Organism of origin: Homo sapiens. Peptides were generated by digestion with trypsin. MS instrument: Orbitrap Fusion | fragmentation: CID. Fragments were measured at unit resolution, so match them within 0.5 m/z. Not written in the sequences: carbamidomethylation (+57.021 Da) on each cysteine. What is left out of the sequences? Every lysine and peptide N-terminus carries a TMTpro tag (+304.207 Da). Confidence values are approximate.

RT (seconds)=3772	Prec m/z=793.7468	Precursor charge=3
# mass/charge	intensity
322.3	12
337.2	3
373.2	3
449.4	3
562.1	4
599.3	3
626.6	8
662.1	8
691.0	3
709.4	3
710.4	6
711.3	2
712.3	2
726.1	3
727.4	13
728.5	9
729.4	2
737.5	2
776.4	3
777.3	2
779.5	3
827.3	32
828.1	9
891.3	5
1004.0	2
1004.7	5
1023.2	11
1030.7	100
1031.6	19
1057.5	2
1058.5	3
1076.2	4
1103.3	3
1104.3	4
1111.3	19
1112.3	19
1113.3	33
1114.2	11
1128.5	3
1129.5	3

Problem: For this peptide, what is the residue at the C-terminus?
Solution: Arginine, R.

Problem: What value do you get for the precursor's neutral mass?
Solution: The neutral mass is 2378.219 Da, from (m/z − 1.00728) × 3.

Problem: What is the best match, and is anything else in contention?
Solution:
  KCPQEAGASDQPEPTR | 99%

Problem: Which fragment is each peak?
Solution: 827.3: b(10)^2 | 727.4: y(6) | 662.1: b(6)^2 | 626.6: b(5)^2 | 710.4: y(6)-17 | 891.3: b(11)^2 | 1128.5: y(11) | 726.1: b(8)^2 | 599.3: y(5) | 373.2: y(3) | 1103.3: b(15)^2 | 1129.5: y(11)+i | 449.4: b(2)^2 | 711.3: y(6)-17+i | 1057.5: y(10) | 1004.0: b(13)^2 | 737.5: b(1)